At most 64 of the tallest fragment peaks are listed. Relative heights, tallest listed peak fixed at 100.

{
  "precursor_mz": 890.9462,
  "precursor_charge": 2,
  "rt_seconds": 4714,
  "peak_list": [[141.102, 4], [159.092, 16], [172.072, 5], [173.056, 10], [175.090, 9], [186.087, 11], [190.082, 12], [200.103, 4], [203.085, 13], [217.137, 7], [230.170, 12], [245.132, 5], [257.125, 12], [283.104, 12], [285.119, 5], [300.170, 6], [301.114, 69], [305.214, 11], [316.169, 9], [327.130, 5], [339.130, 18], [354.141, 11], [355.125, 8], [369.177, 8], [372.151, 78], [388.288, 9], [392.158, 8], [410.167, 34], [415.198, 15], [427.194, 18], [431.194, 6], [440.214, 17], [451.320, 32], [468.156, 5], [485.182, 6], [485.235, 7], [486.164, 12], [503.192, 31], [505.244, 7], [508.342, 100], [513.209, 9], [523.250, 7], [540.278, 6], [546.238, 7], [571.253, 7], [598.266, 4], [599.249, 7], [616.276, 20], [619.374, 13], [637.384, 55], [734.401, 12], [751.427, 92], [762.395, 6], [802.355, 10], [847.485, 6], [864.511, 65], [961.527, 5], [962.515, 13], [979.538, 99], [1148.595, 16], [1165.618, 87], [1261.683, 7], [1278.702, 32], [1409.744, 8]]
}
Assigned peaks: 451.32 is y1+ +K(tmtpro), 508.34 is y2+ +G, 637.38 is y3+ +E, 751.43 is y4+ +N, 864.51 is y5+ +L, 979.54 is y6+ +D, 1165.62 is y7+ +W, 1278.70 is y8+ +L, 1409.74 is y9+ +M, 173.06 is b2+ +DG, 301.11 is b3+ +Q, 372.15 is b4+ +A, 503.19 is b5+ +M, 616.28 is b6+ +L, 802.36 is b7+ +W, 619.37 is y3-H2O+, 734.40 is y4-NH3+, 847.49 is y5-NH3+, 961.53 is y6-H2O+, 962.52 is y6-NH3+, 1148.60 is y7-NH3+, 1261.68 is y8-NH3+, 283.10 is b3-H2O+, 354.14 is b4-H2O+, 355.13 is b4-NH3+, 485.18 is b5-H2O+, 486.16 is b5-NH3+, 598.27 is b6-H2O+, 599.25 is b6-NH3+, 175.09 is internal AM-CO, 186.09 is internal GQ, 200.10 is internal QA, 203.09 is internal AM, 217.14 is internal ML-CO, 245.13 is internal ML, 257.13 is internal GQA, 300.17 is internal LW, 316.17 is internal AML, 415.20 is internal LWD, 546.24 is internal MLWD, 159.09 is W immonium, 305.21 is cleaved tag
Top hit: DGQAMLWDLNEGK(tmtpro) 0.99
Modifications: a TMTpro tag on K13
Molecular formula: C71[13C]7H122N18[15N]2O25S
Matched intensity: 83%
Backbone bonds with an ion: 11 of 12
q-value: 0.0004
Measured neutral mass: 1779.878 Da
Stretches of unproven order: D1-G2

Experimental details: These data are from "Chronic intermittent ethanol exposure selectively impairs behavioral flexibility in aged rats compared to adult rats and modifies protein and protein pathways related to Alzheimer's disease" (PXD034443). Species of origin: Rattus norvegicus. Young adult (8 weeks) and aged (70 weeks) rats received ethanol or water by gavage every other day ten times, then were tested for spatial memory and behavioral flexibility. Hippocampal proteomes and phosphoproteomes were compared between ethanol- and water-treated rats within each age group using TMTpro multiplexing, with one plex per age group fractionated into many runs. The enzyme used for digestion was trypsin. The instrument in this experiment was Q Exactive HF.